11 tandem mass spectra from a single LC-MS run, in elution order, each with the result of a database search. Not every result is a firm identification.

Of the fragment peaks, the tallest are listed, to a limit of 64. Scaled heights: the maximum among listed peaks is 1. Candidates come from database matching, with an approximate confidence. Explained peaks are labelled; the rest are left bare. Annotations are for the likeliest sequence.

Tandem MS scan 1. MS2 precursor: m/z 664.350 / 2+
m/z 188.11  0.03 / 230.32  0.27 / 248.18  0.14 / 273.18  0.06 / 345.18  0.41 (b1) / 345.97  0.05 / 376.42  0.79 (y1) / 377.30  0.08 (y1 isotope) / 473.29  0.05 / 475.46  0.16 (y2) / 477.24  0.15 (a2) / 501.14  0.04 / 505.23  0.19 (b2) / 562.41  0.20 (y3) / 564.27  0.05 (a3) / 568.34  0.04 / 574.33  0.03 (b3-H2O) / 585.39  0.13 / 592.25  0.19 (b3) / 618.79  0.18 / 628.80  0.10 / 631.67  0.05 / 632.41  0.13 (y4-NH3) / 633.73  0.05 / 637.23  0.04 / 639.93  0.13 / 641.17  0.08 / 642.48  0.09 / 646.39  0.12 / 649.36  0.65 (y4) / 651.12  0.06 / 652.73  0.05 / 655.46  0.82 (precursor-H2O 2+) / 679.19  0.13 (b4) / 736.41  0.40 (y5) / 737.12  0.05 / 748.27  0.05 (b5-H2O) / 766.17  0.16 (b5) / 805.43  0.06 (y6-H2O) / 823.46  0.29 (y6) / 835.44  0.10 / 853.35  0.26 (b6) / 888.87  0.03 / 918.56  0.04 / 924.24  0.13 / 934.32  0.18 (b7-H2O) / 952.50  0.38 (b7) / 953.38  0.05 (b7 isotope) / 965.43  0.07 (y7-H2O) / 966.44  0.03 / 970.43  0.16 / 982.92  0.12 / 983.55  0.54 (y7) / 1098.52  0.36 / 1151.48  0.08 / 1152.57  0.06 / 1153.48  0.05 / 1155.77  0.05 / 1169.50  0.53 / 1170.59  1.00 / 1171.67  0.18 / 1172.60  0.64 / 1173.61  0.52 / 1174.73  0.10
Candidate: [TMT6plex]-DC[Carbamidomethyl]SSSSVK[TMT6plex]
Assignment confidence: 0.99
Lower-ranked matches: none
Species: Mus musculus
Precursor neutral mass: 1326.685 Da
Order taken from the database: none

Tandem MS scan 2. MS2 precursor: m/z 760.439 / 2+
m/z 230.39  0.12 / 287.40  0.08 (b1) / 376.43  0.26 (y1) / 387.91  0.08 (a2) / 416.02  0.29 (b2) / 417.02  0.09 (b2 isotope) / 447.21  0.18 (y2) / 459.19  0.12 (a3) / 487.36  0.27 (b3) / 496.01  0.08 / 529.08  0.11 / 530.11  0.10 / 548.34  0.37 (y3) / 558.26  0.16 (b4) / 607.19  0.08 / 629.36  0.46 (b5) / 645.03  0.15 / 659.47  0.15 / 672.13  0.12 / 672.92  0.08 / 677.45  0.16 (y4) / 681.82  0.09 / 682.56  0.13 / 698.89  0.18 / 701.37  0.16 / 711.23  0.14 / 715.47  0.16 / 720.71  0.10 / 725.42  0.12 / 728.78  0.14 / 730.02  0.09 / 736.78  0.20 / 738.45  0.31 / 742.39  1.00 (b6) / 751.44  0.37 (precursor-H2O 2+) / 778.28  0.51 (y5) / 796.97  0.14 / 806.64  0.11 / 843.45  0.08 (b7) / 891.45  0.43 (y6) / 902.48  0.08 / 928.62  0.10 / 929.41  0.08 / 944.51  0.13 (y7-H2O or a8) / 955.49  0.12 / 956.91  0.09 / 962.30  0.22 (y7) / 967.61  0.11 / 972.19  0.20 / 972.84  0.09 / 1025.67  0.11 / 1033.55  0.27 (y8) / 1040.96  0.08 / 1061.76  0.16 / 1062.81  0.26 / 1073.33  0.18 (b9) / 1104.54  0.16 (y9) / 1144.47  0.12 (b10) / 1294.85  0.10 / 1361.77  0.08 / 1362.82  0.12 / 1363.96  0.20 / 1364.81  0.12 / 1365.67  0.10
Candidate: [TMT6plex]-GEAAALTETAK[TMT6plex]
Assignment confidence: 0.99
Lower-ranked matches: none
Species: Mus musculus
Precursor neutral mass: 1518.863 Da
Order taken from the database: none

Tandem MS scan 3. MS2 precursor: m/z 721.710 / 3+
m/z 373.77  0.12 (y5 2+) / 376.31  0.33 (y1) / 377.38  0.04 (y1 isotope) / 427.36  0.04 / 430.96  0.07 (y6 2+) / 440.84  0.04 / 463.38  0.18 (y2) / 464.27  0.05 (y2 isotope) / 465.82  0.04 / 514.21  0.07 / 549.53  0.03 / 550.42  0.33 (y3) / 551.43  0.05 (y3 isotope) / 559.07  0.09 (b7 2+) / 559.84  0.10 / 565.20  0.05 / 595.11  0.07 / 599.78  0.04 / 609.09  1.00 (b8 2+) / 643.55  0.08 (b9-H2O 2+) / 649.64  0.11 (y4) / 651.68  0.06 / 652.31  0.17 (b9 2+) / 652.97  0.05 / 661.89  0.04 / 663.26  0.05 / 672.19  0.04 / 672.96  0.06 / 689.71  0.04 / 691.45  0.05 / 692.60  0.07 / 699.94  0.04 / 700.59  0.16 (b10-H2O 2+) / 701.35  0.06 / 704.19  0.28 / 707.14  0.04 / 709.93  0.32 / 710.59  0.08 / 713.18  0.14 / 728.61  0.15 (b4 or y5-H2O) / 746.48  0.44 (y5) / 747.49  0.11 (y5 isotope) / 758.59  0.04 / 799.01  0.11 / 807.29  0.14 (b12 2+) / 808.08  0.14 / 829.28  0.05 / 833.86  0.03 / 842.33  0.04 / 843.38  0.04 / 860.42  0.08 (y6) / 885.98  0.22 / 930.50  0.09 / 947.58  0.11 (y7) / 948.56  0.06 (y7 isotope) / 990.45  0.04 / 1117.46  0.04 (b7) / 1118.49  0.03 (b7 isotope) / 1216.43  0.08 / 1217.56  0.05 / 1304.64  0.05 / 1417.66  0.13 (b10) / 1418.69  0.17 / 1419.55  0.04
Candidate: [TMT6plex]-STFYTC[Carbamidomethyl]QVSNPVSSK[TMT6plex]
Assignment confidence: 0.99
Lower-ranked matches: none
Species: Mus musculus
Precursor neutral mass: 2162.108 Da
Order taken from the database: S1-Q7

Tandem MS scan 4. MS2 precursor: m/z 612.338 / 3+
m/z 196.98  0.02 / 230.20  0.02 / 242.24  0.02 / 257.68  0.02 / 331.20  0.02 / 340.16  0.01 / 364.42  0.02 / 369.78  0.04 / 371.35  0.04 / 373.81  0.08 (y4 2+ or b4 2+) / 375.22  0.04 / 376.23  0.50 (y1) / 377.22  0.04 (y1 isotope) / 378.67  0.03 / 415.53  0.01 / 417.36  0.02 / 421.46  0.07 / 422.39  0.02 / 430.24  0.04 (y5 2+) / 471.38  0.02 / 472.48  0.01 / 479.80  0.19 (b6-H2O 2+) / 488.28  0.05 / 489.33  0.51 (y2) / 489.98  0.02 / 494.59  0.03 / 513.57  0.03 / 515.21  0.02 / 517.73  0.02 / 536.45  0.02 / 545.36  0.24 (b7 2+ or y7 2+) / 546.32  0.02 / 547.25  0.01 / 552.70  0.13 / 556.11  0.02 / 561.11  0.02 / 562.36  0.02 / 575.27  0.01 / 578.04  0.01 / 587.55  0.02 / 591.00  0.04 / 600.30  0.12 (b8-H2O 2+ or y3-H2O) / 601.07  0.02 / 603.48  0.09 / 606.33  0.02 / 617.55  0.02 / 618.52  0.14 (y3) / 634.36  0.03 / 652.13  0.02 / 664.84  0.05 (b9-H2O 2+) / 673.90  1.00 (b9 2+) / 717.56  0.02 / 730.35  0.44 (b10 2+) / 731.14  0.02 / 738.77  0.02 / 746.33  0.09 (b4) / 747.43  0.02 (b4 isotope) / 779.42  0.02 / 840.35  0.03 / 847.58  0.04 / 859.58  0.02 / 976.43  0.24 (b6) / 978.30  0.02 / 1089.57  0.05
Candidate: [TMT6plex]-ELNC[Carbamidomethyl]TELQELK[TMT6plex]
Assignment confidence: 0.98
Lower-ranked matches: none
Species: Mus musculus
Precursor neutral mass: 1833.992 Da
Order taken from the database: E1-C4, T5-E6, L7-Q8

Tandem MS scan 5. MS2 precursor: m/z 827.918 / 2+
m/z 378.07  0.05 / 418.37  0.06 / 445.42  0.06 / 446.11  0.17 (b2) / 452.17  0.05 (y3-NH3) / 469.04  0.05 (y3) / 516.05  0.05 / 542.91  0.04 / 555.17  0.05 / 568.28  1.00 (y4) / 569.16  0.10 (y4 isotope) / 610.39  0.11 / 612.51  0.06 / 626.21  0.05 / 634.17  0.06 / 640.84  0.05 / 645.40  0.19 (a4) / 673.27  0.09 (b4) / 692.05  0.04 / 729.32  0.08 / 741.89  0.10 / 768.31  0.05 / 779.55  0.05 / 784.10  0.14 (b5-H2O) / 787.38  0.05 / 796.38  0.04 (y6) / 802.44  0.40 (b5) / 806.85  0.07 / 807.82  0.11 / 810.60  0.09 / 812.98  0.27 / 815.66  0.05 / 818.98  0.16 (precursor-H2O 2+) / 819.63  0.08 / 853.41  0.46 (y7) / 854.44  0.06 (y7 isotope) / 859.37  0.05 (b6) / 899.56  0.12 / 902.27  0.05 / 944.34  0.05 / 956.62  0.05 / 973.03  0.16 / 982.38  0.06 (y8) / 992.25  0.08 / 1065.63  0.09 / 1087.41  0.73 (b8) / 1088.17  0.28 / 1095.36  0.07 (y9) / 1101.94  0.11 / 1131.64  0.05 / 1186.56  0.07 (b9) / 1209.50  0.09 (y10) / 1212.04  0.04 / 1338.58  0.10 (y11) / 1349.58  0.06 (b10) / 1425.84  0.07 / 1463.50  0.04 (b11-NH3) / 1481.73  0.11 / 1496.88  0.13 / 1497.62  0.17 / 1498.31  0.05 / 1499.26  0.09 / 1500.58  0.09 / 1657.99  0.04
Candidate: [TMT6plex]-SENLEGLDVYMR
Assignment confidence: 0.99
Lower-ranked matches: none
Species: Mus musculus
Precursor neutral mass: 1653.821 Da
Order taken from the database: L7-D8, M11-R12

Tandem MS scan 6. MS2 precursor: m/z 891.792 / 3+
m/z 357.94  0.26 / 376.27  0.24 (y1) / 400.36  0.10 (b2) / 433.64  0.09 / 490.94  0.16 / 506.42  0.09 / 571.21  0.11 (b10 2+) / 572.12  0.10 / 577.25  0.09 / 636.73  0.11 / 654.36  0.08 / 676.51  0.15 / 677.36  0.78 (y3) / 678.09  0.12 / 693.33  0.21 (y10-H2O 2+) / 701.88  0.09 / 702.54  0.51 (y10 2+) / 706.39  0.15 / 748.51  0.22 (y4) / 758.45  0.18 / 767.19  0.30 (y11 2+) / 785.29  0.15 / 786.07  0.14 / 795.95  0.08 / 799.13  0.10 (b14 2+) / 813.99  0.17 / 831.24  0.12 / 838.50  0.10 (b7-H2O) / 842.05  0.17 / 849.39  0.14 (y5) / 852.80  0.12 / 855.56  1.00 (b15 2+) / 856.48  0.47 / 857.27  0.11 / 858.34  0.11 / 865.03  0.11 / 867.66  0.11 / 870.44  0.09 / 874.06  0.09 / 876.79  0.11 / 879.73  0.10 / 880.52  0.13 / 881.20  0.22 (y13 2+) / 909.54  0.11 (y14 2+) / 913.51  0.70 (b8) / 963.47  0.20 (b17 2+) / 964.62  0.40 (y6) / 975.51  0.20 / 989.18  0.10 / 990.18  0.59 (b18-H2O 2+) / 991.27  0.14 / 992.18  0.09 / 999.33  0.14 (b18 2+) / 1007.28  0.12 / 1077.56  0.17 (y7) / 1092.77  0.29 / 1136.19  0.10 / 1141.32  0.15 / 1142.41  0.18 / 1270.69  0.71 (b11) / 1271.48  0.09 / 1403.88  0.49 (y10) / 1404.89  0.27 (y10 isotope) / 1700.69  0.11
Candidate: [TMT6plex]-AVAADQAGPMEPTQLDTAWDK[TMT6plex]
Assignment confidence: 0.99
Lower-ranked matches: none
Species: Mus musculus
Precursor neutral mass: 2672.354 Da
Order taken from the database: A1-V2, A3-A7, P9-M10, P12-Q14, W19-D20

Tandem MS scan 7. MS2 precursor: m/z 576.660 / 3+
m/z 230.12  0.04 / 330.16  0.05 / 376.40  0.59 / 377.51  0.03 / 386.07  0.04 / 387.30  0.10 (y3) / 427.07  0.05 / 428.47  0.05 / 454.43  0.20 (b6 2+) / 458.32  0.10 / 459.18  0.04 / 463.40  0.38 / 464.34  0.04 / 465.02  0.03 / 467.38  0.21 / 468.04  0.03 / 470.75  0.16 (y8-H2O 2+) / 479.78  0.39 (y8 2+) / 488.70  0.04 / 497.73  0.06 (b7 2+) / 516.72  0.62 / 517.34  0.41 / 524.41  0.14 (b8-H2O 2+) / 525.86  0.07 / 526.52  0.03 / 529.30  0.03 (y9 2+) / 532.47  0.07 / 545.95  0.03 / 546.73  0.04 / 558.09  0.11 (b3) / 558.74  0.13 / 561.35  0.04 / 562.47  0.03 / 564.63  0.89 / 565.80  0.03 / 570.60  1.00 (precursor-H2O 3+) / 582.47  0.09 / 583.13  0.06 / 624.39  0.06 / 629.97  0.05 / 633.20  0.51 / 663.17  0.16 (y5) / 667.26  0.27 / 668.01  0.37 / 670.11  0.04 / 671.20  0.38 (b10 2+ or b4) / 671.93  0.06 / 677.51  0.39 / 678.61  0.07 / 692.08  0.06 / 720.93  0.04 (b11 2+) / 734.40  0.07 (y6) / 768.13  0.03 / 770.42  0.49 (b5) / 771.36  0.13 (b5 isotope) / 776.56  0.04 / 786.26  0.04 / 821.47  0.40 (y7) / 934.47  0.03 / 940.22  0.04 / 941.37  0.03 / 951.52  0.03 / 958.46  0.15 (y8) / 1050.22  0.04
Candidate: [TMT6plex]-DVNLVHSAFEVLR
Assignment confidence: 0.99
Lower-ranked matches: none
Species: Mus musculus
Precursor neutral mass: 1726.958 Da
Order taken from the database: D1-N3, F9-E10, L12-R13

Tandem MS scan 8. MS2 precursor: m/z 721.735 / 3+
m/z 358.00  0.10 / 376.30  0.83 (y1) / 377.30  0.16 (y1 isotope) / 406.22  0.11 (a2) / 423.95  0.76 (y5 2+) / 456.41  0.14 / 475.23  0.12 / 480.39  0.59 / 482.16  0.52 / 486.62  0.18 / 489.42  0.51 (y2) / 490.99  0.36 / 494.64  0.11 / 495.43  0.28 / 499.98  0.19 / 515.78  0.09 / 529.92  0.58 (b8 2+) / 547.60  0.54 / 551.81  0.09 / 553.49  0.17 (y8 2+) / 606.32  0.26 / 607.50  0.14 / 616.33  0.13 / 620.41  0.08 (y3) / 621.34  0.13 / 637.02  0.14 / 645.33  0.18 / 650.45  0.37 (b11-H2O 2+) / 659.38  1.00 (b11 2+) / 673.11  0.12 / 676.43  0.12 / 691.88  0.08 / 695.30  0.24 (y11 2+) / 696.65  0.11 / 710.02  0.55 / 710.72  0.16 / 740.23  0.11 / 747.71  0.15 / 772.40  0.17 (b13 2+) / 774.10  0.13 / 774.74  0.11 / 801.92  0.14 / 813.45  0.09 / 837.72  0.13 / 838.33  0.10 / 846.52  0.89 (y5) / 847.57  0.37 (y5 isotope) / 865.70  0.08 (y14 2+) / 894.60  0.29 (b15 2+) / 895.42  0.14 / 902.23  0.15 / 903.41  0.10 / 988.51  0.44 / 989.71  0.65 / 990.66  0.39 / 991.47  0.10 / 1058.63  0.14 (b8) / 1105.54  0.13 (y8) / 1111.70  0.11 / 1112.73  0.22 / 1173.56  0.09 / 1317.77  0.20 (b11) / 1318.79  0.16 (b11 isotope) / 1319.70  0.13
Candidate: [TMT6plex]-GFLQVQGVDGSPEMLK[TMT6plex]
Assignment confidence: 0.99
Lower-ranked matches: none
Species: Mus musculus
Precursor neutral mass: 2162.183 Da
Order taken from the database: G1-F2, L3-V5, Q6-V8, D9-S11, P12-E13

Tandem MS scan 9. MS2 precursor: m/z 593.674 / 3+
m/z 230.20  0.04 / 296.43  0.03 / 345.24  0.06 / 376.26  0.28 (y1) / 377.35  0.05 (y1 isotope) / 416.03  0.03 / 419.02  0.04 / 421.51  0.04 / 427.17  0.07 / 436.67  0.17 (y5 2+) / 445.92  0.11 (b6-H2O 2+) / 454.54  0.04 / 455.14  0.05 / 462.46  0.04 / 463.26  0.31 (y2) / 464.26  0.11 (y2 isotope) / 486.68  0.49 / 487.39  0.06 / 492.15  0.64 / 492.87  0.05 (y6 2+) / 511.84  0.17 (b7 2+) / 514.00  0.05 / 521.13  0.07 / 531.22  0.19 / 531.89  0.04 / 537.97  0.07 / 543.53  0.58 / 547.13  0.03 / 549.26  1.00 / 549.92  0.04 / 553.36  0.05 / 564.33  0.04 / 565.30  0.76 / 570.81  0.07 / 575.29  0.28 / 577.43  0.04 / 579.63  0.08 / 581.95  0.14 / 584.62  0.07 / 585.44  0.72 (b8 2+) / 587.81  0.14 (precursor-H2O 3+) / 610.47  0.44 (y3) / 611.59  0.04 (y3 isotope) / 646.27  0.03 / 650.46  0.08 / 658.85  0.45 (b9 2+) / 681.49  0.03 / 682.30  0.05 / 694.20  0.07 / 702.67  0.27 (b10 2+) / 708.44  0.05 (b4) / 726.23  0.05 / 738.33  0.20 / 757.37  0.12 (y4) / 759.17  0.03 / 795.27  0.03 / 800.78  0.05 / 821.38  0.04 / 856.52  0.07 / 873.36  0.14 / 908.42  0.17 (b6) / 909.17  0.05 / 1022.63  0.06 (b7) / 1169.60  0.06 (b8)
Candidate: [TMT6plex]-TITYSINFFSK[TMT6plex]
Assignment confidence: 0.99
Lower-ranked matches: none
Precursor neutral mass: 1778.000 Da
Order taken from the database: T1-Y4

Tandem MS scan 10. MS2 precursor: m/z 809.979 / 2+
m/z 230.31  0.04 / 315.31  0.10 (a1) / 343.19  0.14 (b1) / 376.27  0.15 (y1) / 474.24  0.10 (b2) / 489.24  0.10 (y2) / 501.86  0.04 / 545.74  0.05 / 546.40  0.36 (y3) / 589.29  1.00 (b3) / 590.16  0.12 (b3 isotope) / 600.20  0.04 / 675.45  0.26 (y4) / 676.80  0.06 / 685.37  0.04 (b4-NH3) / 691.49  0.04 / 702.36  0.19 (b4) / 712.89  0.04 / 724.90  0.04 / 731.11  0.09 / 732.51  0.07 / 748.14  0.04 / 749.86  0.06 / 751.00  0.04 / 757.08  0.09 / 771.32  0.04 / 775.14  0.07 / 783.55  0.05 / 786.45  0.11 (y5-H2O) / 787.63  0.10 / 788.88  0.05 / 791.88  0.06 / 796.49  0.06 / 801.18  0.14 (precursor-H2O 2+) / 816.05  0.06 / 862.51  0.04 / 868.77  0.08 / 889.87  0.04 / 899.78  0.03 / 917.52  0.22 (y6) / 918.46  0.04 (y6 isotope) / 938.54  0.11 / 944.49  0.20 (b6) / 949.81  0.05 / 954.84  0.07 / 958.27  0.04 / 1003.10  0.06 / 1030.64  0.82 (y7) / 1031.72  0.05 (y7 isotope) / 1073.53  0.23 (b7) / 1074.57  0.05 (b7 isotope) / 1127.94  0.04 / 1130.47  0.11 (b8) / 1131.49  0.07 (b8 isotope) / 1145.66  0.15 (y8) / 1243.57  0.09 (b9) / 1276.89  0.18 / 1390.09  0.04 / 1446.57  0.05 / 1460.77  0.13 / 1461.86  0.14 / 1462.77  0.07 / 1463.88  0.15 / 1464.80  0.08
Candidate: [TMT6plex]-LMDLLEEGLK[TMT6plex]
Assignment confidence: 0.99
Lower-ranked matches: none
Species: Mus musculus
Precursor neutral mass: 1617.943 Da
Order taken from the database: L5-E6

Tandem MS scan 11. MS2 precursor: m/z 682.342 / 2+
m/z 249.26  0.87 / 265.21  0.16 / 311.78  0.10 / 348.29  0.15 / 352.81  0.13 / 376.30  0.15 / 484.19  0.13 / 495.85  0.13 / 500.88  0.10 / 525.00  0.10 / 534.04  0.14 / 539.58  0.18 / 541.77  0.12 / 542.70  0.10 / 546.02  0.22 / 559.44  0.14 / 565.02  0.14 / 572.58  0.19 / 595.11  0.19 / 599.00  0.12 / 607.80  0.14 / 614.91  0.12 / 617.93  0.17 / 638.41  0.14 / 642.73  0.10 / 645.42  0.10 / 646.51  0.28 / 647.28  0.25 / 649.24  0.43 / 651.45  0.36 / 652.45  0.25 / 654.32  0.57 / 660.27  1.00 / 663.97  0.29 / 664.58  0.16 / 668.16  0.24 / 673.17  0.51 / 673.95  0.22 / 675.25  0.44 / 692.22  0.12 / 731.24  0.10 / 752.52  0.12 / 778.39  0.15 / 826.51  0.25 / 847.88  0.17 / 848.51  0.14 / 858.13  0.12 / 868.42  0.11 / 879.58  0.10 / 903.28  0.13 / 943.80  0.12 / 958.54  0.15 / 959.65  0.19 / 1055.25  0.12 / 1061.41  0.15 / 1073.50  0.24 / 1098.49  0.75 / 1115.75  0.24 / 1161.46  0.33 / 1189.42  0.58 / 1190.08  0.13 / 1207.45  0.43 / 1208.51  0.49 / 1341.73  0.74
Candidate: unidentified
Precursor neutral mass: 1362.669 Da

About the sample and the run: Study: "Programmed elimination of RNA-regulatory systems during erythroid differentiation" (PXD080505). The study covers Homo sapiens and Mus musculus. The sample: material: sorted blood reticulocytes; method: TMT multiplexed, SPS-MS3 with FAIMS; fraction: BPRP fraction 11. The proteins were cleaved with trypsin. Fragmentation method: CID. Low-resolution MS/MS; allow 0.5 m/z on fragment masses.